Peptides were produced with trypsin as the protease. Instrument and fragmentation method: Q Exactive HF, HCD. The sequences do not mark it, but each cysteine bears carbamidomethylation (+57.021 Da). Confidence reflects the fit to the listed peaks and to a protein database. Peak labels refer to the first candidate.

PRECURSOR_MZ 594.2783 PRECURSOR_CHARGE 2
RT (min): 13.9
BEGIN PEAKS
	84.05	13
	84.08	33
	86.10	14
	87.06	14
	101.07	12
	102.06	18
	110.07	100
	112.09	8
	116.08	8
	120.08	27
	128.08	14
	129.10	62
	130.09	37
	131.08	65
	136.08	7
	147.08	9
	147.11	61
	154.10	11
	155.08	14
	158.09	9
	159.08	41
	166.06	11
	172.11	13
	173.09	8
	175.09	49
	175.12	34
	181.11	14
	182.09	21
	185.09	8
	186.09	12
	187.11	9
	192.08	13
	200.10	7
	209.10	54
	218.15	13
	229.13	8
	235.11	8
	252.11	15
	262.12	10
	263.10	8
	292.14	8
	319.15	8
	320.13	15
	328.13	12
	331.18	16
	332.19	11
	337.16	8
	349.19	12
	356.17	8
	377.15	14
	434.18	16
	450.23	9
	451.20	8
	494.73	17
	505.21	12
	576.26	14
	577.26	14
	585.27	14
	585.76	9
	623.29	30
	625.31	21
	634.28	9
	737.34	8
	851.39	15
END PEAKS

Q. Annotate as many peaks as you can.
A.
y1 +K	147.11
y2 +W(+15.99)	349.19
y3 +T	450.23
y6 +ASE	737.34
y7 +N	851.39
y8^2 +H	494.73
b2 +QA	200.10
b3 +H	337.16
b4 +N	451.20
y1-H2O	129.10
y1-NH3	130.09
y2-H2O	331.18
b2-H2O	182.09
b3-H2O	319.15
b3-NH3	320.13
b4-NH3	434.18
b5-NH3	505.21
a1	101.07
a2	172.11
parent-H2O^2	585.27
parent-NH3^2	585.76
E-H2O immonium	84.05
K-NH3 immonium	84.08
N immonium	87.06
E immonium	102.06
H immonium	110.07

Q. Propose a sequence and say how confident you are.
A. QAHNASETW(+15.99)K [very likely, 90%]